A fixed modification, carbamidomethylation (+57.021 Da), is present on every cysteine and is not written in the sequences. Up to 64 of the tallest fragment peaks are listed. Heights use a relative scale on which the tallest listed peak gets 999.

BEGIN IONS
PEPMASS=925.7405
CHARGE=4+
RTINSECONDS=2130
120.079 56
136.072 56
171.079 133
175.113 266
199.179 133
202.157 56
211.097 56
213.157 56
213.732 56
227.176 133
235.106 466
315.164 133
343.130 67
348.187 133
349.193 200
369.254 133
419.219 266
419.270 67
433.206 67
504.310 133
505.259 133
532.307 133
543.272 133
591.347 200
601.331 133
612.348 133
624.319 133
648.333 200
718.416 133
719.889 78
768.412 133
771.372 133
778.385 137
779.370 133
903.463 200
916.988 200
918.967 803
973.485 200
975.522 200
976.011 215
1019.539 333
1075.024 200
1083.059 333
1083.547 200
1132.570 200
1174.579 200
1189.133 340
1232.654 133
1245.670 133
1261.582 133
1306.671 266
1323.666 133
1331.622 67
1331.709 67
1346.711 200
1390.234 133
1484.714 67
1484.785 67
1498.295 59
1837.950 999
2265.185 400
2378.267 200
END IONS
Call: YAIALSSGSATTSLIVQSLPIGSHIISGADVYGGTHR [fairly confident, 90%]
Formula: C163H263N45O53 | Precursor error: +1.6 ppm | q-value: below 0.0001 | Neutral mass: 3698.933 Da | Residues whose order the peaks leave open: Y1-A2, S6-A10, T11-S13, Q17-S18, P20-R37
Fragment matches: y18^2 at 918.97, y19^2 at 975.52, y21^2 at 1083.06, y22^2 at 1132.57, y23^2 at 1189.13, y24^2 at 1245.67, y27^2 at 1390.23, b2 at 235.11, b3 at 348.19, b4 at 419.22, b5 at 532.31, b14 at 1323.67, y7-H2O at 771.37, b6-H2O at 601.33, b10-H2O at 903.46, int(VQS) at 315.16, imm. Y at 136.07

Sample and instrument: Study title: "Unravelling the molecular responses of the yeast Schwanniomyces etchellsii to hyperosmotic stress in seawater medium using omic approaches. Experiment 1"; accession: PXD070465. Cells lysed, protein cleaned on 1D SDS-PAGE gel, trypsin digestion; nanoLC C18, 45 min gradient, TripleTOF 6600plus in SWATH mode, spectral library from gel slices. Sample conditions: organism: Schwanniomyces etchellsii; strain: CECT 11406; material: yeast cells. Protease: trypsin. Instrument of acquisition: TripleTOF 6600+.